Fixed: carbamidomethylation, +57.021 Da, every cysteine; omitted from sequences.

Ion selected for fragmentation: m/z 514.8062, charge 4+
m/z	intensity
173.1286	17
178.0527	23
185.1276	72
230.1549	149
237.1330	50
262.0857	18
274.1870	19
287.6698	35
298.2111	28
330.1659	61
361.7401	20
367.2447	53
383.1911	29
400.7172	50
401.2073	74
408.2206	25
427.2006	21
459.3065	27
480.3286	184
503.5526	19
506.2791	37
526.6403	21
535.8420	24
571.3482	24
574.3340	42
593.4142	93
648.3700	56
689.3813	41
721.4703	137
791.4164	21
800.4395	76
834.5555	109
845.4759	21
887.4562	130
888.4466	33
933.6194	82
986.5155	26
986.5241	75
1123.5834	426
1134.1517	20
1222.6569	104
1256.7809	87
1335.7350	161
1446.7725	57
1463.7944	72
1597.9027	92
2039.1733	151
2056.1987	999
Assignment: RPLILQLVHVSPEDK[Formyl]RK
Assignment confidence: strong, 90%
Competing matches: none found
PTMs: formylation on K15 | Calculated mass: 2055.1953 Da | Mass error: +0.2 ppm | Bond coverage: 11 of 16 | Protein: Dynamin-1-like protein (Dnm1l, Q8K1M6) | Position in protein: 61-77 | Observed mass: 2055.196 Da | Order not fixed by the main ion series: R1-L3, P12-E13, K15-K17
Assigned peaks: 230.1549: y3++, 237.1330: b2-NH3+, 287.6698: y4++, 367.2447: b3+, 400.7172: y6++, 408.2206: y10+++, 459.3065: y3+, 480.3286: b4+, 535.8420: b9++, 574.3340: y4+, 593.4142: b5+, 721.4703: b6+, 834.5555: b7+, 887.4562: y7+, 933.6194: b8+, 986.5241: y8+, 1123.5834: y9+, 1222.6569: y10+, 1256.7809: b11+, 1335.7350: y11+, 1446.7725: y12-NH3+, 1463.7944: y12+, 1597.9027: b14+, 2056.1987: precursor+

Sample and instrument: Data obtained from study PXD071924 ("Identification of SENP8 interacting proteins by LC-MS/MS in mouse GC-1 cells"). The origin of the sample is Mus musculus. Sample conditions: strain: GC-1 spermatogonial cell line; material: cell lysate; genotype: Flag-SENP8 overexpression; extract: anti-Flag immunoprecipitation, in-gel digest. The proteins were cleaved with trypsin. MS used: Orbitrap Fusion Lumos. Where isotope peaks gave a fragment's charge, it was converted to its singly charged m/z.